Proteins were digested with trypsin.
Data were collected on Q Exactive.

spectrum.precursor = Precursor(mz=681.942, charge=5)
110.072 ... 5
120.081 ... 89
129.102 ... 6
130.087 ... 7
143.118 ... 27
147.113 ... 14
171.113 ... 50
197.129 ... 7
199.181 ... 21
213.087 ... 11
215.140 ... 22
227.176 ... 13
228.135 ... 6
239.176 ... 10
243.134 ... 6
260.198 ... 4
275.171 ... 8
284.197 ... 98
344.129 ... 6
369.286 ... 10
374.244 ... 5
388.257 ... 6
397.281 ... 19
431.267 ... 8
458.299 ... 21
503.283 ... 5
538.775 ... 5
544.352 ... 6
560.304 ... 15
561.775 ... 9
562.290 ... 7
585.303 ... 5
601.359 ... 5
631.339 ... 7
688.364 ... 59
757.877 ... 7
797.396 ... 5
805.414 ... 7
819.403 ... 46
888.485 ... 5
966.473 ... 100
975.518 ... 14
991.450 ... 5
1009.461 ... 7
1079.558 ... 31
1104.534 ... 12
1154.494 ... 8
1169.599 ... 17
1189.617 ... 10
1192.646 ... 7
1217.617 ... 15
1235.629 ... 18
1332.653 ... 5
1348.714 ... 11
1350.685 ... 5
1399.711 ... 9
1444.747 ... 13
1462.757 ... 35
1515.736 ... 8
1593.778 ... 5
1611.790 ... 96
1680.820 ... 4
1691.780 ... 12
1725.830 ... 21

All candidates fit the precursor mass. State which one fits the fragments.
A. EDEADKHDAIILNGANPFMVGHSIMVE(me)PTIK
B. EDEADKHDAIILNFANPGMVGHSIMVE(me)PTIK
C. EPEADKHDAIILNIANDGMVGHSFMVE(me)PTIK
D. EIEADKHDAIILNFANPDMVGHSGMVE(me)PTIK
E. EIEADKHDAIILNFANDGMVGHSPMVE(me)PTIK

Answer: D (EIEADKHDAIILNFANPDMVGHSGMVE(me)PTIK).

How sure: 0.90
Interpreted peaks: 147.11 = y(1), 260.20 = y(2), 458.30 = y(4), 601.36 = y(5), 888.49 = y(8), 975.52 = y(9), 1169.60 = y(11), 585.30 = y(11)++, 1399.71 = y(13), 757.88 = y(14)++, 1611.79 = y(15), 1725.83 = y(16), 243.13 = b(2), 1009.46 = b(9), 561.78 = b(10)++, 1235.63 = b(11), 1348.71 = b(12), 1462.76 = b(13), 805.41 = b(14)++, 129.10 = y(1)-H2O, 130.09 = y(1)-NH3, 1593.78 = y(15)-H2O, 797.40 = y(15)-H2O++, 991.45 = b(9)-H2O, 1104.53 = b(10)-H2O, 1217.62 = b(11)-H2O, 1444.75 = b(13)-H2O, 215.14 = a(2), 199.18 = internal-II-CO, 213.09 = internal-PD, 227.18 = internal-II, 228.14 = internal-LN, 344.13 = internal-PDM, 110.07 = H immonium, 120.08 = F immonium